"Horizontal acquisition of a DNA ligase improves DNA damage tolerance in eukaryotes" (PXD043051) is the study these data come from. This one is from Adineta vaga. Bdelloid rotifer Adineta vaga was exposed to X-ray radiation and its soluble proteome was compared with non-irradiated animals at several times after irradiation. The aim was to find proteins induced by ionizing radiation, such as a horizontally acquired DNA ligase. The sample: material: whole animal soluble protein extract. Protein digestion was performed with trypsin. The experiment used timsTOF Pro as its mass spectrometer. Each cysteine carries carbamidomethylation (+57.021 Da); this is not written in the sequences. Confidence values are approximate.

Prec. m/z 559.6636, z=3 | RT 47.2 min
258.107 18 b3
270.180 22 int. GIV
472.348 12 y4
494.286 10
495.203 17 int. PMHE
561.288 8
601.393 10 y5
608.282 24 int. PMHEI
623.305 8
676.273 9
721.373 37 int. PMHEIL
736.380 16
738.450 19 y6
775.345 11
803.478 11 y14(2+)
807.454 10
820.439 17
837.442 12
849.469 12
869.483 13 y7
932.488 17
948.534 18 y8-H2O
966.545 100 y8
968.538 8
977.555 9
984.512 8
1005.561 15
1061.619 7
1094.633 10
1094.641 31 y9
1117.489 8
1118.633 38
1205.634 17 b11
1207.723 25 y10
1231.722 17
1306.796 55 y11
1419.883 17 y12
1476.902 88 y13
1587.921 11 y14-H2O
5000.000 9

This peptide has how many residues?
Length: 15 residues.

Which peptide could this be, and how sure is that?
* AEGIVIKPMHEILVK 0.99

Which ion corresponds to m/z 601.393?
m/z 601.393 is y5: the last 5 residues (EILVK), charge 1+.

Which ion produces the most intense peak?
The peak at m/z 966.545 comes from y8, that is, the last 8 residues (PMHEILVK), charge 1+.

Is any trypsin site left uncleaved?
No site was missed.

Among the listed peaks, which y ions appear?
y4, y5, y6, y7, y8, y9, y10, y11, y12, y13 and y14.